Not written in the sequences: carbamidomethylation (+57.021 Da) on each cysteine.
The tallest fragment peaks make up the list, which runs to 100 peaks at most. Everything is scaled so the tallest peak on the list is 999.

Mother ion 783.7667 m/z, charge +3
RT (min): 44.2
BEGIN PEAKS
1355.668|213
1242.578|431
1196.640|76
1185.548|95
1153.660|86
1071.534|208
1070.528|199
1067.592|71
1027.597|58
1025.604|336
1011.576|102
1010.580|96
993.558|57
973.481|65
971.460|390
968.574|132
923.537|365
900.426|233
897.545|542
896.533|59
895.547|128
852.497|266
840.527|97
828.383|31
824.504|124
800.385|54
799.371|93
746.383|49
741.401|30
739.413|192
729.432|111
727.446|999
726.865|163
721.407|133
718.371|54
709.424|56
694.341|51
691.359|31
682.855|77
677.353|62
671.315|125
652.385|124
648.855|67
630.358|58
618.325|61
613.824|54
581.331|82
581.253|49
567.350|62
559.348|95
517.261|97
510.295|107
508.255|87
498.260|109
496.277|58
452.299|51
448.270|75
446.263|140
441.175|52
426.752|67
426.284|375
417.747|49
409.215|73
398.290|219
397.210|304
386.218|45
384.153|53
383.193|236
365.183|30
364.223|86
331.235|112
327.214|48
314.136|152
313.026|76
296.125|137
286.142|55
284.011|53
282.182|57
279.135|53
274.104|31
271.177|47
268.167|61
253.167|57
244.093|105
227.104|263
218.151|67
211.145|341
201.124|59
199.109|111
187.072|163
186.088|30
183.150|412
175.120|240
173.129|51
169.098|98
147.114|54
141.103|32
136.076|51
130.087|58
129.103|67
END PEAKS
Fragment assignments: y1 +K (147.11); y2 +A (218.15); y3 +L (331.24); y4 +D (446.26); y5 +L (559.35); y7^2 +PA (364.22); y8 +L (840.53); y9 +G (897.55); y10 +A (968.57); y11 +G (1025.60); y13 +GA (1153.66); b3 +IRG (327.21); b4 +V (426.28); b6 +PE (652.39); b7 +S (739.41); b8 +L (852.50); b8^2 (426.75); b9 +A (923.54); b11 +SG (1067.59); b12 +E (1196.64); b15^2 +GAG (691.36); y1-H2O (129.10); y1-NH3 (130.09); y2-NH3 (201.12); y7-H2O (709.42); b2-NH3 (253.17); b7-H2O (721.41); b8-H2O^2 (417.75); b13-H2O^2 (618.33); b16-NH3^2 (718.37); b17-H2O^2 (746.38); a4 (398.29); a8 (824.50); int(PA-CO) (141.10); int(PA) (169.10); int(LP-CO) (183.15); int(GAG) (186.09); int(GE) (187.07); int(PE-CO) (199.11); int(LP) (211.15); int(PE) (227.10); int(GEG) (244.09); int(GLP) (268.17); int(SGE) (274.10); int(LPA) (282.18); int(PES-H2O) (296.13); int(PES) (314.14); int(GVPE) (383.19); int(PALD) (397.21); int(PESLA) (498.26); int(PALDL) (510.30); int(PALDLA) (581.33)
Possible peptides: {"IRGVPESLASGEGAGAGLPALDLAK": "almost certain, 99%"}
Molecular formula: C102H173N29O34; Backbone bonds with an ion: 18 of 24; Species: Homo sapiens; Residues the ladder does not order: I1-G3, P5-E6, S10-G11, G13-A14, P19-A20

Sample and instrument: The sample is from Homo sapiens. Fragmentation type: HCD.